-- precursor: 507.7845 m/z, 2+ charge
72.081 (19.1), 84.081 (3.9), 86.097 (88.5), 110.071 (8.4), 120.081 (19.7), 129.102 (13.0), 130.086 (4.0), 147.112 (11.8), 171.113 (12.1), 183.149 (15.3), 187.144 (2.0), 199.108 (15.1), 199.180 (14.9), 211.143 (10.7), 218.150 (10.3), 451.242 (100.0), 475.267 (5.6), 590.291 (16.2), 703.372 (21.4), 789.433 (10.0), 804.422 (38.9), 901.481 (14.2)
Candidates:
1) LPTLDAWAK, very strong, 99%
Mods: none
Formula: C48H75N11O13
Error: -0.1 ppm
Bond coverage: 7 of 8
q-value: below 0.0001
Taxon: Pseudomonas putida
Interpreted peaks: 84.081 imm. K-NH3; 86.097 imm. L/I; 129.102 y1-H2O; 130.086 y1-NH3; 147.112 y1; 171.113 internal PT-CO; 183.149 a2; 199.108 internal PT; 211.143 b2; 218.150 y2; 451.242 y8^2; 475.267 y4; 590.291 y5; 703.372 y6; 804.422 y7; 901.481 y8

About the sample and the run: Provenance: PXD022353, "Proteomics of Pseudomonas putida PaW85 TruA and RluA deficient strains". The sample originates from Pseudomonas putida KT2440. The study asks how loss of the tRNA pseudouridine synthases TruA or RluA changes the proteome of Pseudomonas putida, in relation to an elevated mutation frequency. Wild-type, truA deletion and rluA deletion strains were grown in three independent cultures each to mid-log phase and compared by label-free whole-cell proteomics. Protein digestion was performed with trypsin. Note that the instrument was LTQ Orbitrap XL.